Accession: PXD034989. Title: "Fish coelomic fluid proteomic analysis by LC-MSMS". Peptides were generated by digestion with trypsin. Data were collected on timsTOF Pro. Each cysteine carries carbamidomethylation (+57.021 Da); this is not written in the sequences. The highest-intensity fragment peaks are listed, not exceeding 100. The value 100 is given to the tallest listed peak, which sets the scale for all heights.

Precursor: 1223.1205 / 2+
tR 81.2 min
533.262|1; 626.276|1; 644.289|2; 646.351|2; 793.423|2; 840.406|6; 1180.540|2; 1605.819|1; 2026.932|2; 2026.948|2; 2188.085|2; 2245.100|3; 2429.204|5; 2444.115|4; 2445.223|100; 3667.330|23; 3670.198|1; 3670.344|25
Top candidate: VTGPDSSPVPNEPVYLFLQNSGK
Certainty: high, 90%
Runners-up: none close
Mods: none
Formula: C110H169N27O36
Theoretical neutral mass: 2444.2224 Da
Explained intensity: 66%
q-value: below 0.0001
Peak labels: precursor+ 2445.223; b9+ 840.406; y21+ 2245.100; b7+ 644.289; y20+ 2188.085; b12+ 1180.540; y6+ 646.351; y7+ 793.423; y5+ 533.262; y14+ 1605.819; b7-H2O+ 626.276